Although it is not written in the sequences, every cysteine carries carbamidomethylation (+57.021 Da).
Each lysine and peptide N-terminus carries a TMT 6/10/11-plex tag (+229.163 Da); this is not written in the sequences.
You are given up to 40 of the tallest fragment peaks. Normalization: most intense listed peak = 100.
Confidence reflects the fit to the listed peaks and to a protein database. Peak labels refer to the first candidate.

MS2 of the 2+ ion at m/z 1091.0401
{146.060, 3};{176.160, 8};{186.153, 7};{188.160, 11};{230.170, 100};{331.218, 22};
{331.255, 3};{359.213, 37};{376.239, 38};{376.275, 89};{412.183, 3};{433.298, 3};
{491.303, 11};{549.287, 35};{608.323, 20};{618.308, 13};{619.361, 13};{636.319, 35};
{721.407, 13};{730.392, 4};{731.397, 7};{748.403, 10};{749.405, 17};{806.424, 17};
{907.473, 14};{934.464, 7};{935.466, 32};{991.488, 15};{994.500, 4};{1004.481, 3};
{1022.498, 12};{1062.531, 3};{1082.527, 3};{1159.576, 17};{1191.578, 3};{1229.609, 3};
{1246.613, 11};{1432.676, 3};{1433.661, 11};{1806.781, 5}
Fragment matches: 376.275 [y1] | 491.303 [y2] | 619.361 [y3] | 748.403 [y4] | 934.464 [y6] | 991.488 [y7] | 1062.531 [y8] | 1159.576 [y9] | 1246.613 [y10] | 1432.676 [y12] | 359.213 [b1] | 549.287 [b2] | 636.319 [b3] | 749.405 [b4] | 806.424 [b5] | 935.466 [b6] | 1022.498 [b7] | 1433.661 [b12] | 730.392 [y4-H2O] | 618.308 [b3-H2O] | 731.397 [b4-H2O] | 1004.481 [b7-H2O] | 1229.609 [b10-H2O] | 331.218 [a1] | 608.323 [a3] | 721.407 [a4] | 907.473 [a6] | 994.500 [a7] | 1082.527 [parent-NH3²⁺] | 412.183 [internal-PAGGE] | 230.170 [whole tag]
Leading candidate: EW[+3.9949]SLGESPAGGEEQDK [0.90]
PTMs: oxidation to kynurenine on W2; Mass error: +0.8 ppm; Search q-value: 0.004; Protein: Myosin-binding protein C, slow-type (Mybpc1, A0A571BEN1); Location: 21-36; Taxon: Mus musculus; Residues the ladder does not order: G11-E12

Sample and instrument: Origin (species): Mus musculus. Experimental condition: strain: C57BL/6 background; material: tibialis anterior muscle; health: mixed: healthy and Duchenne muscular dystrophy models; time: 16 weeks of age; multiplexed genotypes: wild type, mdx, mdx52 (3 mice each); fraction: IEF fraction 12. Digestion protease: trypsin. The instrument was Q Exactive, and the fragmentation method was HCD.